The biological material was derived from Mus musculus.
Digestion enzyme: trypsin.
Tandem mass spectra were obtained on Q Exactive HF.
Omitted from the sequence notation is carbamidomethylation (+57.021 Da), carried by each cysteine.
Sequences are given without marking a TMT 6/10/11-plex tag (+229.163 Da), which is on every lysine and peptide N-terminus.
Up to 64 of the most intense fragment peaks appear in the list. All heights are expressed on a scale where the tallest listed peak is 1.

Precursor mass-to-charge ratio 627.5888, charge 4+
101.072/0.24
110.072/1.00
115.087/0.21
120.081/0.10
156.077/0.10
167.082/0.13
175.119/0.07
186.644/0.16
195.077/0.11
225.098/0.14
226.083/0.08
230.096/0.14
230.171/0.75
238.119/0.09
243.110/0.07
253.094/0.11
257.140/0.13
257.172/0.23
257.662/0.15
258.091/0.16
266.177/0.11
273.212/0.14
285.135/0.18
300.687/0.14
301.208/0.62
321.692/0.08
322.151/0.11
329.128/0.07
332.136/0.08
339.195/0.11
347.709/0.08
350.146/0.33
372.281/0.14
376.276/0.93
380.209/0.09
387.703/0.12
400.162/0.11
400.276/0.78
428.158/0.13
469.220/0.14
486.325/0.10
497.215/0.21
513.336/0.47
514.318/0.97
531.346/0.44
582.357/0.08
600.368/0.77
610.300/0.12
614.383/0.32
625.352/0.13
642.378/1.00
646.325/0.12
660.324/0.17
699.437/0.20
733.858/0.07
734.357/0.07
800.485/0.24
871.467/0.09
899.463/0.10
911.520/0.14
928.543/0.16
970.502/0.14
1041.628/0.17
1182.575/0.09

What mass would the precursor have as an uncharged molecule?
2506.326 Da, which is the difference m/z − 1.00728 multiplied by 4.

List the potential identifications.
AVNQPCAPDHFIQTVSHK
Confidence: high

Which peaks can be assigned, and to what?
101.072 Imm-Q | 110.072 Imm-H | 120.081 Imm-F | 225.098 internal SH | 230.096 internal PC-CO | 230.171 cleaved tag | 243.110 internal NQ | 253.094 internal DH | 257.140 internal HF-CO | 257.172 y2^2 | 258.091 internal PC | 273.212 a1 | 285.135 internal HF | 300.687 y3^2 | 301.208 b1 | 329.128 internal PCA | 350.146 internal PDH | 372.281 a2 | 376.276 y1 | 400.162 internal DHF | 400.276 b2 | 486.325 a3 | 497.215 internal PDHF | 513.336 y2 | 514.318 b3 | 582.357 y3-H2O | 600.368 y3 | 610.300 internal PDHFI | 614.383 a4 | 625.352 b4-NH3 | 642.378 b4 | 660.324 b10^2 | 699.437 y4 | 733.858 b11^2 | 734.357 b11^2 isotope | 800.485 y5 | 871.467 a6 | 899.463 b6 | 911.520 y6-NH3 | 928.543 y6 | 970.502 b7 | 1041.628 y7 | 1182.575 b9

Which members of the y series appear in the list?
y1, y2, y3, y4, y5, y6 and y7.

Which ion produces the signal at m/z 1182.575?
Peak m/z 1182.575 -> b9: the first 9 residues (AVNQPCAPD), charge 1+.

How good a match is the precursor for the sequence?
The m/z calculates to 627.5862, so the error is +4.2 ppm.